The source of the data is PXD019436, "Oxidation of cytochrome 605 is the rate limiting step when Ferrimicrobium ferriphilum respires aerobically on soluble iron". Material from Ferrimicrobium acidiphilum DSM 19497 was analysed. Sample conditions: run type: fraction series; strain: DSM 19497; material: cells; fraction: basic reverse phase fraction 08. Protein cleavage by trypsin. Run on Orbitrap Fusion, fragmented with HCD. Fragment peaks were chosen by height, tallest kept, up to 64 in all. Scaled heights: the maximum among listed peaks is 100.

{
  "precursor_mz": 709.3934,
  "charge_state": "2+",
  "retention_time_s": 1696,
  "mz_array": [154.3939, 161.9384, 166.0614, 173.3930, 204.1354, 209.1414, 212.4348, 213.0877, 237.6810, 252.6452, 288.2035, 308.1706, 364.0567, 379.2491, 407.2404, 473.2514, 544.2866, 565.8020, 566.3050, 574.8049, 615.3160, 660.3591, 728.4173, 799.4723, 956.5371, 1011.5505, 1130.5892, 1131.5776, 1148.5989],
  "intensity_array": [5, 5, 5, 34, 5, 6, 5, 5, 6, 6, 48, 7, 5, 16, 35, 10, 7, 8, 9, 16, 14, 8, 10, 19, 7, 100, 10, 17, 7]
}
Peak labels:
y2 +LR	288.2035
y7	799.4723
y9 +PD	1011.5505
y10 +H	1148.5989
y10++	574.8049
b4	407.2404
b11	1130.5892
b11++	565.8020
y10-NH3	1131.5776
a4	379.2491
int(PD)	213.0877
int(AVH)	308.1706
b11++ iso1	566.3050
Candidates:
1) VAVHPDISPVDLR (90%)
Modifications: none
Molecular formula: C63H104N18O19
Matched intensity: 68%
Measured neutral mass: 1416.772 Da
Residues the ladder does not order: V1-V3, P5-D6, I7-D11, L12-R13